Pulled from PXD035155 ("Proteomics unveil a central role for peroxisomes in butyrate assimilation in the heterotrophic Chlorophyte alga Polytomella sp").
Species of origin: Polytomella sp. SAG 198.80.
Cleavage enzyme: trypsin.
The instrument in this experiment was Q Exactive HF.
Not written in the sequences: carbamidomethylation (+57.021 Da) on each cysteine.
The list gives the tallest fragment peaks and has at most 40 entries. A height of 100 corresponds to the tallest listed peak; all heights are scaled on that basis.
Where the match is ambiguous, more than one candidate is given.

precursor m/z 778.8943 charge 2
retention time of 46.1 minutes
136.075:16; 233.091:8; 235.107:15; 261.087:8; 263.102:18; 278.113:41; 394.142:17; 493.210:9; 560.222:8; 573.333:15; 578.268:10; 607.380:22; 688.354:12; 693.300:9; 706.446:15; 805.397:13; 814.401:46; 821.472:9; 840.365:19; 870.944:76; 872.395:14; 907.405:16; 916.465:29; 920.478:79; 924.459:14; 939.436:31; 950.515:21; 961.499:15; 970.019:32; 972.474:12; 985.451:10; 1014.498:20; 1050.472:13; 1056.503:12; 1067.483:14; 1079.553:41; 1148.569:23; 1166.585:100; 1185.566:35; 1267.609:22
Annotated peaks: 136.075 immonium Y | 261.087 b2-NH3 | 278.113 b2 | 607.380 y5 | 688.354 y12-H2O²⁺ | 706.446 y6 | 821.472 y7 | 950.515 y8 | 1079.553 y9 | 1148.569 y10-H2O | 1166.585 y10
Possible sequences:
- YNISEEDVSFLLK [high, 99%]
PTMs: none
Elemental formula: C71H109N15O24
Theoretical neutral mass: 1555.7770 Da
Precursor mass error: -1.9 ppm
Share of listed intensity explained: 33%
Protein match: Uncharacterized protein (PPAR00522_LOCUS6700, A0A7S0USD0)
Position in protein: 90-102
Residues the ladder does not order: Y1-N2, S9-K13